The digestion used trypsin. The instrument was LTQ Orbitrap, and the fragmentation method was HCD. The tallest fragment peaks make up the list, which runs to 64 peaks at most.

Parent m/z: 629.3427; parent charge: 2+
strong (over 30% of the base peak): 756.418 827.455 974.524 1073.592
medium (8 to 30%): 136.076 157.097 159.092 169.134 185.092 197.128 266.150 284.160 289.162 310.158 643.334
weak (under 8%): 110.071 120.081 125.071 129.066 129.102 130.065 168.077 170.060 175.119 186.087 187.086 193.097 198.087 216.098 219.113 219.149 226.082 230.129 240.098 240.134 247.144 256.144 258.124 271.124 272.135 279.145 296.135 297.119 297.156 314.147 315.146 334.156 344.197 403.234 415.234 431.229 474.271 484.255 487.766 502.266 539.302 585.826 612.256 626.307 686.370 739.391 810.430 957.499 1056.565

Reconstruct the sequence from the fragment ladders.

The precursor appears at m/z 629.3427 with charge 2+; its neutral mass is 1256.671 Da.

y fragments, read from the C-terminus, starting with one water and one proton (19.018):
y1 175.119: +156.101 = R
y2 289.162: +114.043 = N
y3 643.334: +354.172 = K(+226.08)
y4 756.418: +113.084 = L/I
y5 827.455: +71.037 = A
y6 974.524: +147.069 = F
y7 1073.592: +99.068 = V
From the final y ion to the whole peptide (MH+): 184.09 = a gap that could be P + S

Starting from a proton (1.007), the b series reads from the N-terminus:
b2 185.092: +184.085 = a gap that could be P + S
b3 284.160: +99.068 = V
b4 431.229: +147.069 = F
b5 502.266: +71.037 = A

Partial sequence: [184.085 Da]VFALK[Biotin]NR. Mass does not tell L from I, so L stands for either.

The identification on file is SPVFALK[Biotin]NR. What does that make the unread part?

SP weighs 184.085, for the gap of 184.085.
The whole peptide comes to 1256.670 Da, against 1256.671 measured.

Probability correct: 90%
Peak assignments: 974.524 = y6+ | 827.455 = y5+ | 756.418 = y4+ | 1073.592 = y7+ | 185.092 = b2+ | 643.334 = y3+ | 284.160 = b3+ | 157.097 = a2+ | 169.134 = internal PV-CO | 289.162 = y2+ | 266.150 = b3-H2O+ | 197.128 = internal PV | 431.229 = b4+ | 175.119 = y1+ | 120.081 = immonium F | 403.234 = a4+ | 502.266 = b5+ | 957.499 = y6-NH3+ | 344.197 = internal PVF | 585.826 = y8++ | 219.149 = internal VF-CO | 626.307 = y3-NH3+ | 810.430 = y5-NH3+ | 247.144 = internal VF | 739.391 = y4-NH3+ | 415.234 = internal PVFA | 539.302 = internal ALK[Biotin] | 487.766 = y6++ | 272.135 = y2-NH3+ | 219.113 = internal FA | 474.271 = a5+ | 484.255 = b5-H2O+ | 1056.565 = y7-NH3+ | 686.370 = internal FALK[Biotin]